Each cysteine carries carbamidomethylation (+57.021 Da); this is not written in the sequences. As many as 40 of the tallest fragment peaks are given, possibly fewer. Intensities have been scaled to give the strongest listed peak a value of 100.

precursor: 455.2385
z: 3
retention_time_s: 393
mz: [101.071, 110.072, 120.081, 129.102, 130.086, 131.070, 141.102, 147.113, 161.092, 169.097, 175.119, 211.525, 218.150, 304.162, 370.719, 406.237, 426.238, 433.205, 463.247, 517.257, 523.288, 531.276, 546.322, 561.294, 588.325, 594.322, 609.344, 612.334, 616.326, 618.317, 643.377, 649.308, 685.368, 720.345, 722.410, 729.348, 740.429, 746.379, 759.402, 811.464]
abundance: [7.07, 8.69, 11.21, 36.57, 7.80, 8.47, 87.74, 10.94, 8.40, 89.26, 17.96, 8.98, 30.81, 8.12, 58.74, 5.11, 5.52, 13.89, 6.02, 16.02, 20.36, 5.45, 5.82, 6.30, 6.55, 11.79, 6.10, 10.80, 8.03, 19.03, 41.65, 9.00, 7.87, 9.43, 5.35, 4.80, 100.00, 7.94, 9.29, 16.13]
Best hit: TSDKVIAADCKR, 90%
Chemical formula: C55H98N18O20S
Calculated monoisotopic mass: 1362.6925 Da
Precursor mass error: +0.8 ppm
Intensity explained: 7%
Taxon: Mus musculus
Stretches of unproven order: T1-V5, A8-D9, C10-K11
Fragment matches:
| m/z | ion |
|---|---|
| 161.092 | a2 |
| 175.119 | y1 |
| 463.247 | y3 |
| 531.276 | b5 |
| 649.308 | y5 |
| 720.345 | y6 |

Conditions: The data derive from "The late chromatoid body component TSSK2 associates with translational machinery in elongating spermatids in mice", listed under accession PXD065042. The sample was obtained from Mus musculus. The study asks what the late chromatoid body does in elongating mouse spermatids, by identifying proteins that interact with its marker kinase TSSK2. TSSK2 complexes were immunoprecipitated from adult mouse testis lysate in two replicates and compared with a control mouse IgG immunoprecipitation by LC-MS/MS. Conditions of this sample: strain: C57BL/6; material: testis lysate; treatment: anti-TSSK2 immunoprecipitation; extract: co-immunoprecipitation on Protein G beads. The peptides result from digestion with trypsin. Tandem mass spectra were obtained on Q Exactive HF by means of HCD fragmentation.